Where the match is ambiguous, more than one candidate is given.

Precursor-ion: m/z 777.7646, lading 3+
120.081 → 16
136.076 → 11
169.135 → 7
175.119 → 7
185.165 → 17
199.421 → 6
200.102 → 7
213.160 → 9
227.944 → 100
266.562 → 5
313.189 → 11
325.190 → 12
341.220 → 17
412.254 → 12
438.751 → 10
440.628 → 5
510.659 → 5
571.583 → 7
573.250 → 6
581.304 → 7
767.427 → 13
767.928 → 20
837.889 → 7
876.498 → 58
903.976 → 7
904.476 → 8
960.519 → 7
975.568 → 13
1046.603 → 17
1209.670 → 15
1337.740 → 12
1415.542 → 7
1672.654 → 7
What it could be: {"VLQALGSEPVQYAVPVVKYDR": "high"}
Modifications: none
Formula: C107H171N27O31
Error: +3.7 ppm
Explained intensity: 60%
Bonds covered: 11 of 20
Protein match: Unconventional myosin-Ic (Myo1c, G5BCW0)
Precursor neutral mass: 2330.272 Da
Ion assignments: y1 175.119, y4 581.304, y7 876.498, y7(2+) 438.751, y8 975.568, y9 1046.603, y10 1209.670, y13(2+) 767.427, y16(2+) 903.976, y17(2+) 960.519, b2 213.160, b3 341.220, b4 412.254, a2 185.165, internal-QA 200.102, internal-LQA 313.189, internal-PVQ 325.190, Imm-Y 136.076, y13(2+) M+1 767.928, y16(2+) M+1 904.476

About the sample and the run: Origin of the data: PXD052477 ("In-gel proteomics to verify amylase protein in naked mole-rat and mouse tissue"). The study covers Mus musculus and Heterocephalus glaber. The sample: extract: in-gel tryptic digest. Protease: trypsin. The instrument in this experiment was Orbitrap Exploris 480; ions were fragmented by HCD.